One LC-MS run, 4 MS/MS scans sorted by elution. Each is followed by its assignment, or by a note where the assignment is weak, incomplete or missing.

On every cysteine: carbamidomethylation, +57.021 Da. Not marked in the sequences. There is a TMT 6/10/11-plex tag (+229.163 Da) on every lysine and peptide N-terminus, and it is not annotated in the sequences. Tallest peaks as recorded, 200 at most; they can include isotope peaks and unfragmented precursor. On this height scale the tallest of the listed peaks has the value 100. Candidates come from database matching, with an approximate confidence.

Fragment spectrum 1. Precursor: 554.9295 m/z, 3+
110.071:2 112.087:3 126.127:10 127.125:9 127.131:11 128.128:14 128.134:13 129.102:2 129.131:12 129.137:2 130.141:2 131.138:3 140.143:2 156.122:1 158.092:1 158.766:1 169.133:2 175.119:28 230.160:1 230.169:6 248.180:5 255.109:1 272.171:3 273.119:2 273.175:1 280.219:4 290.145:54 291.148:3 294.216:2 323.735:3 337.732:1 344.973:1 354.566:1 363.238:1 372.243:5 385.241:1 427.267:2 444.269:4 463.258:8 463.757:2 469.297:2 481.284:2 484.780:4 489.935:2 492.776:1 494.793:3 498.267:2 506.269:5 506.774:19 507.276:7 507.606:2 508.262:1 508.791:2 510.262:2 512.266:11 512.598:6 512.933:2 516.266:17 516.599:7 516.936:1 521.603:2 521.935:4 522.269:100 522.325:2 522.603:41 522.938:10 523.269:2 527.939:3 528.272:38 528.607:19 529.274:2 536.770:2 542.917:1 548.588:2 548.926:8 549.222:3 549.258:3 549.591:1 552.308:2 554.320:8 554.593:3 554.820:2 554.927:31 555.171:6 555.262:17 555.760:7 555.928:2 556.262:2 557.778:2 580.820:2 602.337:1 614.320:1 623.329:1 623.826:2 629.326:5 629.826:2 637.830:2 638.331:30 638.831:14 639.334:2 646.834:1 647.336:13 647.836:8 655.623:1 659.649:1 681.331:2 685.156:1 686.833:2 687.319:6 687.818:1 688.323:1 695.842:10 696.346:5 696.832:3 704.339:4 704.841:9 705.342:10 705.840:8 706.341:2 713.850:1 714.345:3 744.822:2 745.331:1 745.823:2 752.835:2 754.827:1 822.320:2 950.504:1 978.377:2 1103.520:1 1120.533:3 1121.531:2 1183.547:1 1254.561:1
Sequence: KSS(+79.97)GSESGDDR 95%
Calculated monoisotopic mass: 1661.7664 Da; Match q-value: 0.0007; Protein: RNA polymerase II-associated factor 1 homolog (paf1, Q4U0S5); Precursor neutral mass: 1661.767 Da
Ion assignments:
* 112.09 = imm. R-NH3
* 126.13 = tag reporter
* 127.13 = tag reporter
* 127.13 = tag reporter
* 128.13 = tag reporter
* 128.13 = tag reporter
* 129.13 = tag reporter
* 129.14 = tag reporter
* 130.14 = tag reporter
* 131.14 = tag reporter
* 158.09 = y(1)-NH3
* 175.12 = y(1)
* 230.17 = intact tag
* 273.12 = y(2)-NH3
* 290.15 = y(2)
* 291.15 = y(2) M+1
* 294.22 = b(1)++
* 337.73 = b(2)++
* 372.24 = b(3)-H3PO4++
* 444.27 = b(5)-H3PO4++
* 508.79 = b(6)-H3PO4++
* 522.27 = parent-H3PO4+++
* 522.60 = parent-H3PO4+++ M+1
* 522.94 = parent-H3PO4+++ M+2
* 523.27 = parent-H3PO4+++ M+3
* 548.93 = parent-H2O+++
* 549.22 = y(5)
* 549.26 = parent-H2O+++ M+1
* 549.59 = parent-H2O+++ M+2
* 552.31 = b(7)-H3PO4++
* 554.93 = parent+++
* 555.26 = parent+++ M+1
* 557.78 = b(6)++
* 580.82 = b(8)-H3PO4++
* 638.33 = b(9)-H3PO4++
* 638.83 = b(9)-H3PO4++ M+1
* 639.33 = b(9)-H3PO4++ M+2
* 687.32 = b(9)++
* 687.82 = b(9)++ M+1
* 688.32 = b(9)++ M+2
* 695.84 = b(10)-H3PO4++
* 696.35 = b(10)-H3PO4++ M+1
* 822.32 = y(8)
* 978.38 = y(10)-H3PO4

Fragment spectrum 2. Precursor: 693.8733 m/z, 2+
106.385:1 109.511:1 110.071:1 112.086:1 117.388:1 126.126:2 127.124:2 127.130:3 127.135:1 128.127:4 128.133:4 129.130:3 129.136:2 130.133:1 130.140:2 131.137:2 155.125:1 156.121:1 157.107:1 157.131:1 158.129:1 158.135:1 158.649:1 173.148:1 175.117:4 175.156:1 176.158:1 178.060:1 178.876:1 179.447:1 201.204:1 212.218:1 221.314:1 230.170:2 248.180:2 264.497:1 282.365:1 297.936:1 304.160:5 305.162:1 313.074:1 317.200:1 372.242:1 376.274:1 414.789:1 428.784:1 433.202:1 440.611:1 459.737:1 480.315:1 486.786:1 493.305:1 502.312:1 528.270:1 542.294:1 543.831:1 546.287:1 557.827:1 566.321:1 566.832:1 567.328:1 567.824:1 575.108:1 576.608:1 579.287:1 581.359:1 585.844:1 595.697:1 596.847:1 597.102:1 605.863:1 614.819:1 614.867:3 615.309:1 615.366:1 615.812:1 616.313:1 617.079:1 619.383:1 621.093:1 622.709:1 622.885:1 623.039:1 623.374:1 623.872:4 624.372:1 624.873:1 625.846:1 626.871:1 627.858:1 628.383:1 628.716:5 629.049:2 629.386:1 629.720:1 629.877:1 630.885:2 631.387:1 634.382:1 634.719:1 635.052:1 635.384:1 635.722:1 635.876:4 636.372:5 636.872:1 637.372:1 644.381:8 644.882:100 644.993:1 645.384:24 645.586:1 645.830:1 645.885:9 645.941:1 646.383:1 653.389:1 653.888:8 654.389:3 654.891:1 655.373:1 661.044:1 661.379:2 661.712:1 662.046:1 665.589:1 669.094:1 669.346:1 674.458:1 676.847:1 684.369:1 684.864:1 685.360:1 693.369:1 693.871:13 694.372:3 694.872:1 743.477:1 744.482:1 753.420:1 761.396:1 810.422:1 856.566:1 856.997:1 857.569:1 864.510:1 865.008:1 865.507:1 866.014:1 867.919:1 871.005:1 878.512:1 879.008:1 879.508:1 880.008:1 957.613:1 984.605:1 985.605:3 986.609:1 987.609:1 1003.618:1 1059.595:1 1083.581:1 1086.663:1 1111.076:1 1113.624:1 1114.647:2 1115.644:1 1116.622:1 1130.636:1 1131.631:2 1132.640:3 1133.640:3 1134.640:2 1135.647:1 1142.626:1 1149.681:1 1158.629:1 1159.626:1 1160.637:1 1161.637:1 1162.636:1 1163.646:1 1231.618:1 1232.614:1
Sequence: S(+79.97)KSIEER 35% / SKS(+79.97)IEER 30% / SKS(+79.97)LEER 30%
Precursor neutral mass: 1385.732 Da
Ion assignments (top candidate):
* 112.09 = imm. R-NH3
* 126.13 = tag reporter
* 127.12 = tag reporter
* 127.13 = tag reporter
* 127.14 = tag reporter
* 128.13 = tag reporter
* 128.13 = tag reporter
* 129.13 = tag reporter
* 129.14 = tag reporter
* 130.13 = tag reporter
* 130.14 = tag reporter
* 131.14 = tag reporter
* 157.11 = y(1)-H2O
* 175.12 = y(1)
* 230.17 = intact tag
* 304.16 = y(2)
* 305.16 = y(2) M+1
* 428.78 = b(4)-H3PO4++
* 433.20 = y(3)
* 486.79 = y(6)-H2O++
* 493.31 = b(5)-H3PO4++
* 528.27 = y(4)-H2O
* 542.29 = b(5)++
* 546.29 = y(4)
* 557.83 = b(6)-H3PO4++
* 615.31 = y(5)-H2O
* 616.31 = y(5)-H2O M+1
* 644.88 = parent-H3PO4++
* 645.38 = parent-H3PO4++ M+1
* 645.89 = parent-H3PO4++ M+2
* 646.38 = parent-H3PO4++ M+3
* 684.86 = parent-H2O++
* 685.36 = parent-H2O++ M+1
* 693.87 = parent++
* 694.37 = parent++ M+1
* 694.87 = parent++ M+2
* 743.48 = b(3)-H3PO4
* 744.48 = b(3)-H3PO4 M+1
* 856.57 = b(4)-H3PO4
* 857.57 = b(4)-H3PO4 M+1
* 985.61 = b(5)-H3PO4
* 986.61 = b(5)-H3PO4 M+1
* 987.61 = b(5)-H3PO4 M+2
* 1083.58 = b(5)
* 1114.65 = b(6)-H3PO4
* 1115.64 = b(6)-H3PO4 M+1

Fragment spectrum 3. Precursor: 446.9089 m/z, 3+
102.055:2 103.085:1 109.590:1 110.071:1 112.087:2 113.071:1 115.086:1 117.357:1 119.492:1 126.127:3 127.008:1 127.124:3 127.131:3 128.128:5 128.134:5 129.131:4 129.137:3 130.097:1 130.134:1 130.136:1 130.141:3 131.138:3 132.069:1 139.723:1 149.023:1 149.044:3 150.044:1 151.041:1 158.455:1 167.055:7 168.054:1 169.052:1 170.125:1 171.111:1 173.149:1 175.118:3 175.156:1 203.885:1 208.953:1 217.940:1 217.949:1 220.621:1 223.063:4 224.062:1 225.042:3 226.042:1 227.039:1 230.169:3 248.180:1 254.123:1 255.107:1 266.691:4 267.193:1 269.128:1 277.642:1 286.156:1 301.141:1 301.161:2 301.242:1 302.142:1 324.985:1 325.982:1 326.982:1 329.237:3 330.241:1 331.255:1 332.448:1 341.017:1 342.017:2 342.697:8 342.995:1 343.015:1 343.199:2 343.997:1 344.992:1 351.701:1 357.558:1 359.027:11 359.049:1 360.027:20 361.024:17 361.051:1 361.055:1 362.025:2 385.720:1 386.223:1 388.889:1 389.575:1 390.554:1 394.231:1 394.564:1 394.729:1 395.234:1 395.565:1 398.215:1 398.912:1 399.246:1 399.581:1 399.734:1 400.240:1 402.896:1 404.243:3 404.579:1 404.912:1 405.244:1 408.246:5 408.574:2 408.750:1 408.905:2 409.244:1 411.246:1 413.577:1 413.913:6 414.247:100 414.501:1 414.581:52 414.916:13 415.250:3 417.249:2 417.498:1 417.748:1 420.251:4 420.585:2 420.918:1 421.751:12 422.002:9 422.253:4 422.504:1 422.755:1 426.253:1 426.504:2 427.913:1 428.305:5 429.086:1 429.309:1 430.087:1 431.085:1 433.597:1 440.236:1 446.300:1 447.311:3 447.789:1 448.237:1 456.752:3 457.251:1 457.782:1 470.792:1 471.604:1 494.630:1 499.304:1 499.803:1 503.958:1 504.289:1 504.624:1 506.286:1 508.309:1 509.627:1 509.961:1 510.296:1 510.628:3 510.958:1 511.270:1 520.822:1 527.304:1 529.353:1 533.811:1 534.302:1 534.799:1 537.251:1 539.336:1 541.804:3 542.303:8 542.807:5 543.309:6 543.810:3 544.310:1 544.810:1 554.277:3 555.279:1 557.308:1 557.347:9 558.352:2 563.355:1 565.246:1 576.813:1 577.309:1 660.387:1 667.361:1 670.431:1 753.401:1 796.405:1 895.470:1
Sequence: VVELNRGS(+79.97)R 98%
Calculated monoisotopic mass: 1337.7020 Da; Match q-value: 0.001; Protein: Transient receptor potential cation channel subfamily V member 4 isoform X1 (trpv4, A0A8M2BCH8); Precursor neutral mass: 1337.705 Da
Ion assignments:
* 102.06 = imm. E
* 112.09 = imm. R-NH3
* 126.13 = tag reporter
* 127.12 = tag reporter
* 127.13 = tag reporter
* 128.13 = tag reporter
* 128.13 = tag reporter
* 129.13 = tag reporter
* 129.14 = tag reporter
* 130.13 = tag reporter
* 130.14 = tag reporter
* 130.14 = tag reporter
* 131.14 = tag reporter
* 175.12 = y(1)
* 230.17 = intact tag
* 286.16 = y(5)-H3PO4++
* 301.16 = y(3)-H3PO4
* 301.24 = a(1)
* 329.24 = b(1)
* 330.24 = b(1) M+1
* 342.70 = y(6)-H3PO4++
* 343.20 = y(6)-H3PO4++ M+1
* 414.25 = parent-H3PO4+++
* 414.58 = parent-H3PO4+++ M+1
* 414.92 = parent-H3PO4+++ M+2
* 415.25 = parent-H3PO4+++ M+3
* 428.31 = b(2)
* 429.31 = b(2) M+1
* 456.75 = y(8)-H3PO4++
* 457.25 = y(8)-H3PO4++ M+1
* 470.79 = b(6)++
* 499.30 = b(7)++
* 499.80 = b(7)++ M+1
* 529.35 = a(3)
* 533.81 = b(8)-H3PO4++
* 539.34 = b(3)-H2O
* 557.35 = b(3)
* 558.35 = b(3) M+1
* 670.43 = b(4)

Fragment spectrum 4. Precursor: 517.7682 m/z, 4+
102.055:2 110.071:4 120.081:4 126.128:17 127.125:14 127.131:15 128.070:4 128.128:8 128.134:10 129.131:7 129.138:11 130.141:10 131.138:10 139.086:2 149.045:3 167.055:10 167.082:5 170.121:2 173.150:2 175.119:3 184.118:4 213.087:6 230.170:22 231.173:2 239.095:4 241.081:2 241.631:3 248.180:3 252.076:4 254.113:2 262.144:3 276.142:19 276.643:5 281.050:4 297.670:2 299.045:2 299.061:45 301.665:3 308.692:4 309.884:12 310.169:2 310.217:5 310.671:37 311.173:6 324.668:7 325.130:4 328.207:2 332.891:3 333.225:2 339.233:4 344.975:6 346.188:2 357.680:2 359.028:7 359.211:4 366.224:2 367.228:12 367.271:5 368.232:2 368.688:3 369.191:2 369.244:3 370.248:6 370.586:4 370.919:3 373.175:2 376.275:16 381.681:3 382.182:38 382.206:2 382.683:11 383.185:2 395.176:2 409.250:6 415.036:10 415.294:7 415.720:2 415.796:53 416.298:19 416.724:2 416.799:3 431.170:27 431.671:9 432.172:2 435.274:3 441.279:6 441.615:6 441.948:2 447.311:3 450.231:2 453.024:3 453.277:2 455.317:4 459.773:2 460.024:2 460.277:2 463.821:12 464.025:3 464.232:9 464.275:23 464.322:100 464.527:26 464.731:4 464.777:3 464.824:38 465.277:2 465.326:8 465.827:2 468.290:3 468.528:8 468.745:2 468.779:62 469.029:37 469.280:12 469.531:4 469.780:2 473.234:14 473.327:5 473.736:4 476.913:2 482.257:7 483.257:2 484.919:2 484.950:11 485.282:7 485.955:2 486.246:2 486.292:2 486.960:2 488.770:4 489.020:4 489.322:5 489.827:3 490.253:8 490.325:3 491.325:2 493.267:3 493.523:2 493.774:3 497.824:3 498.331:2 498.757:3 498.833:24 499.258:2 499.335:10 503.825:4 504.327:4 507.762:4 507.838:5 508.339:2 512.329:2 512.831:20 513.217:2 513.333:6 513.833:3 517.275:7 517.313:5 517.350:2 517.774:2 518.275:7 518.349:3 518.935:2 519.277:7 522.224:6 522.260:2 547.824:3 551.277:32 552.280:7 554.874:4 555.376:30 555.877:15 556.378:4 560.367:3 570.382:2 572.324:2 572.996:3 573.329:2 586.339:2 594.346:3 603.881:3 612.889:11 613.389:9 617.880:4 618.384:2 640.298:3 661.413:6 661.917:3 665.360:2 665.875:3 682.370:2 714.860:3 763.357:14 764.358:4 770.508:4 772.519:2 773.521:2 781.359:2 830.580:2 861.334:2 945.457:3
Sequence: HDS(+79.97)PDLS(+79.97)PPKK 99%
Calculated monoisotopic mass: 2067.0412 Da; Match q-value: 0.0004; Protein: BUD13 homolog (bud13, F1QH05); Precursor neutral mass: 2067.044 Da
Ion assignments:
* 110.07 = imm. H
* 126.13 = tag reporter
* 127.13 = tag reporter
* 127.13 = tag reporter
* 128.13 = tag reporter
* 128.13 = tag reporter
* 129.13 = tag reporter
* 129.14 = tag reporter
* 130.14 = tag reporter
* 131.14 = tag reporter
* 184.12 = b(1)++
* 213.09 = PD internal
* 230.17 = intact tag
* 231.17 = intact tag M+1
* 241.63 = b(2)++
* 276.14 = b(3)-H3PO4++
* 276.64 = b(3)-H3PO4++ M+1
* 309.88 = y(4)+++
* 310.22 = y(4)+++ M+1
* 324.67 = b(4)-H3PO4++
* 325.13 = b(3)++
* 339.23 = a(1)
* 367.23 = b(1)
* 367.27 = y(2)++
* 368.23 = b(1) M+1
* 376.28 = y(1)
* 382.18 = b(5)-H3PO4++
* 382.68 = b(5)-H3PO4++ M+1
* 383.19 = b(5)-H3PO4++ M+2
* 415.80 = y(3)++
* 416.30 = y(3)++ M+1
* 416.80 = y(3)++ M+2
* 431.17 = b(5)++
* 431.67 = b(5)++ M+1
* 432.17 = b(5)++ M+2
* 455.32 = PK internal
* 464.32 = y(4)++
* 482.26 = b(2)
* 483.26 = b(2) M+1
* 498.83 = y(5)-H3PO4++
* 499.34 = y(5)-H3PO4++ M+1
* 522.22 = b(7)-H3PO4++
* 547.82 = y(5)++
* 551.28 = b(3)-H3PO4
* 552.28 = b(3)-H3PO4 M+1
* 555.38 = y(6)-H3PO4++
* 555.88 = y(6)-H3PO4++ M+1
* 556.38 = y(6)-H3PO4++ M+2
* 612.89 = y(7)-H3PO4++
* 613.39 = y(7)-H3PO4++ M+1
* 661.41 = y(8)-H3PO4++
* 661.92 = y(8)-H3PO4++ M+1
* 763.36 = b(5)-H3PO4
* 764.36 = b(5)-H3PO4 M+1
* 830.58 = y(3)
* 861.33 = b(5)

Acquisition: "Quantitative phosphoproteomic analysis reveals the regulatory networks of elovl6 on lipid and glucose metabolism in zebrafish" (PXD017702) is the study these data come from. Origin (species): Danio rerio. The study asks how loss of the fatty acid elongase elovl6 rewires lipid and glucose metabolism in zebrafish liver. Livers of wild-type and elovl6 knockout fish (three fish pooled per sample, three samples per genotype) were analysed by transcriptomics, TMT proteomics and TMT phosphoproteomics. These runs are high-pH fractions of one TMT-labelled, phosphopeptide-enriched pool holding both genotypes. Liver lysis in 8 M urea, trypsin digestion, TMT labelling and pooling, high-pH reverse-phase fractionation into 6 fractions, IMAC phosphopeptide enrichment; nanoLC (EASY-nLC 1000) Q Exactive Plus DDA, HCD. The sample: material: liver; extract: IMAC phosphopeptide enrichment; tmt mix: wild type and elovl6 knockout livers. Protease: trypsin. Setup: Q Exactive Plus, HCD.